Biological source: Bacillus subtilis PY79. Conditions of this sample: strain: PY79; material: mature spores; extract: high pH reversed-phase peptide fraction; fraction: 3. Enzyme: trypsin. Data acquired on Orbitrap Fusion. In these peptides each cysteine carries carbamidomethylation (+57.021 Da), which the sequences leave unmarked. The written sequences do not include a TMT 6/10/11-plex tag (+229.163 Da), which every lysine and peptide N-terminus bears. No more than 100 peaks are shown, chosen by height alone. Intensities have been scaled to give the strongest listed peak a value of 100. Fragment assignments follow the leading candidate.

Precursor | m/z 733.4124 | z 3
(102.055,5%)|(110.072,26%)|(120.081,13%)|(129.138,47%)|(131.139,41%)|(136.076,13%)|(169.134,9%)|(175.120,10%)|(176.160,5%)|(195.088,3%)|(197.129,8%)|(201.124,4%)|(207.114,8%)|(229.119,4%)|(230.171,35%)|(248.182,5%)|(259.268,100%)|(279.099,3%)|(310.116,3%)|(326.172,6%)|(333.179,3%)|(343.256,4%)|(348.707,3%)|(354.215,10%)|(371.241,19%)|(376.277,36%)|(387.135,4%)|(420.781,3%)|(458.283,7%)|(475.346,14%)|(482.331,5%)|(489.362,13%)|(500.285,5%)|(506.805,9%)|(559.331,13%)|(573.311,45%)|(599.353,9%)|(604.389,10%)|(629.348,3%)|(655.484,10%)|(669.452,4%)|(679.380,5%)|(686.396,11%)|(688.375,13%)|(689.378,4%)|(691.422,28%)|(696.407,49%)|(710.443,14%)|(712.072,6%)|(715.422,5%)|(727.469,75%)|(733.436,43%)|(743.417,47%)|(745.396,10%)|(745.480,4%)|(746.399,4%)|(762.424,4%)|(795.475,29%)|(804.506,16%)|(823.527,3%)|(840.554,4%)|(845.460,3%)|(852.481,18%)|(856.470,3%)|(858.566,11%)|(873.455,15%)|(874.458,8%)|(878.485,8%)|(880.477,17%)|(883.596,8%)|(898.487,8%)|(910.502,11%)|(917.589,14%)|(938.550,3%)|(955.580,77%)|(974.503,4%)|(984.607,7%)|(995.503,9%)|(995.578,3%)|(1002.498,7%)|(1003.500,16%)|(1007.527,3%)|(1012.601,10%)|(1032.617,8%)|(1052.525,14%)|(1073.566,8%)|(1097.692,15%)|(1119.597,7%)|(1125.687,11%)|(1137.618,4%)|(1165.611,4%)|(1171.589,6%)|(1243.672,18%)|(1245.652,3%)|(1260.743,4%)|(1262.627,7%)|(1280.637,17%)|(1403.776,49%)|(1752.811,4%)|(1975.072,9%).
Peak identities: immonium E (102.055); tag reporter (129.138); tag reporter (131.139); immonium Y (136.076); internal VP-CO (169.134); y(1) (175.120); internal VP (197.129); internal LD-CO (201.124); internal LD (229.119); whole tag (230.171); internal YD (279.099); internal PVE (326.172); y(6)++ (348.707); y(3)-NH3 (354.215); y(3) (371.241); b(5)++ (420.781); b(2)-NH3 (482.331); y(4) (500.285); b(7)++ (506.805); y(5) (599.353); y(6)-NH3 (679.380); y(6) (696.407); b(4)-NH3 (710.443); b(4) (727.469); b(11)-NH3++ (743.417); y(7) (795.475); b(5)-NH3 (823.527); b(5) (840.554); y(16)-NH3++ (898.487); y(8) (910.502); b(6)-NH3 (938.550); b(6) (955.580); a(7) (984.607); b(7)-NH3 (995.578); b(7) (1012.601); y(9) (1073.566); a(8) (1097.692); b(8) (1125.687); y(11) (1243.672); b(10) (1403.776)
Shortlist:
1) RILDIN(+0.98)GLYDVPVEPVR | near certain
Modifications: deamidation on N6
Share of listed intensity explained: 49%
Protein match: Putative membrane protease YugP (yugP, O05248)
Protein positions: 45-61
Observed mass: 2197.215 Da
Residues whose order the peaks leave open: R1-D4, P15-V16